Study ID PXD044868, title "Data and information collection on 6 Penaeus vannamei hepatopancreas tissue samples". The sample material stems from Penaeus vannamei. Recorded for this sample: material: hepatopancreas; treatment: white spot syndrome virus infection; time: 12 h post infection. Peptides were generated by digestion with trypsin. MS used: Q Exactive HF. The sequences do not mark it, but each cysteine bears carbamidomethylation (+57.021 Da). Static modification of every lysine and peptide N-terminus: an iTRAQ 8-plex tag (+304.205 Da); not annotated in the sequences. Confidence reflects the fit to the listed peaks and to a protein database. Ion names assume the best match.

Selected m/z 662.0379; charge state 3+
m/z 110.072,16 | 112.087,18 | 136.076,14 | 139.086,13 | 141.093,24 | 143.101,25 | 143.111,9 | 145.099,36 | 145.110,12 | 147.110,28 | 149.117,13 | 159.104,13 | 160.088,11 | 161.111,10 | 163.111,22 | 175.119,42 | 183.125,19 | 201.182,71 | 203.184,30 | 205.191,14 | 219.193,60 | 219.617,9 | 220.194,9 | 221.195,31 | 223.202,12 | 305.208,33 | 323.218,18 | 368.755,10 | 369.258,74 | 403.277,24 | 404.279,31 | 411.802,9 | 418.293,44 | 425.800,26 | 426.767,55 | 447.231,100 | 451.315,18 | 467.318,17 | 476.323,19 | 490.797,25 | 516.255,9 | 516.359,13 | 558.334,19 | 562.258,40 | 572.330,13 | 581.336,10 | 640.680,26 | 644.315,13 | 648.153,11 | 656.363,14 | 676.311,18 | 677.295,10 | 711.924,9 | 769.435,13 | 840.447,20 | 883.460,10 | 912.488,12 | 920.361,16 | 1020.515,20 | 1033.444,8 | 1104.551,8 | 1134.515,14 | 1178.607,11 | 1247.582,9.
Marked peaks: 112.087 Imm-R-NH3; 175.119 y1; 369.258 b1++; 425.800 b2++; 447.231 y4; 467.318 b3-H2O++; 476.323 b3++; 562.258 y5; 656.363 precursor-NH3+++; 677.295 y6; 711.924 b7++; 769.435 b8++; 920.361 y8; 1033.444 y9; 1134.515 y10; 1247.582 y11
Peptide: KITINEDN(deam)SQGR
How sure: confident
Also possible: none
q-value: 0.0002
Source protein: SET and MYND domain-containing protein 4 (C7M84_025109, A0A3R7PZ73)
Species: Penaeus vannamei
Residues whose order the peaks leave open: N5-E6, S9-G11